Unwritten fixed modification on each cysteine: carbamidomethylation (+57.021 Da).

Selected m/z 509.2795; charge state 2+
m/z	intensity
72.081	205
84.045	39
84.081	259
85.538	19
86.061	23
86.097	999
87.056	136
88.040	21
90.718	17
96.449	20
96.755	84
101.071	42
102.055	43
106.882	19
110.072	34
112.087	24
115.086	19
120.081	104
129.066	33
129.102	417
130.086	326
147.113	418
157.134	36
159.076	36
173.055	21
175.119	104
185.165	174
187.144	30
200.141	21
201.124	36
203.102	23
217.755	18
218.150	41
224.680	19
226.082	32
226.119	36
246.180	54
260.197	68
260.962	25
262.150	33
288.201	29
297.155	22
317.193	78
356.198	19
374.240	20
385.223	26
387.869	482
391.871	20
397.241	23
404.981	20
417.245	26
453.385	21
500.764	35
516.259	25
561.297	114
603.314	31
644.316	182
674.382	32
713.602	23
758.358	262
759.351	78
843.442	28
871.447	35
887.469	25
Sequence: RVEMQNLK - 95%
Modified residues: none
Calculated mass: 1016.5437 Da
Mass error: +0.7 ppm
Backbone bonds with an ion: 5 of 7
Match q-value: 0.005
Order taken from the database: R1-E3
Matched peaks: Imm-V at 72.08, Imm-E-H2O at 84.05, Imm-K-NH3 at 84.08, Imm-L/I at 86.10, Imm-N at 87.06, Imm-Q at 101.07, Imm-E at 102.06, Imm-R-NH3 at 112.09, y1-H2O at 129.10, y1-NH3 at 130.09, y1 at 147.11, y2 at 260.20, y3 at 374.24, b3 at 385.22, parent-NH3(2+) at 500.76, b4 at 516.26, b5 at 644.32, b6 at 758.36, y7-H2O at 843.44, b7 at 871.45

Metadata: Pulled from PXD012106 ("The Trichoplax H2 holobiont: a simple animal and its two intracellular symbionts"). Organism of origin: Trichoplax sp. H2. Sample details: material: whole animals. Enzyme: trypsin. The fragmentation method was HCD, and the measurements were made on Q Exactive.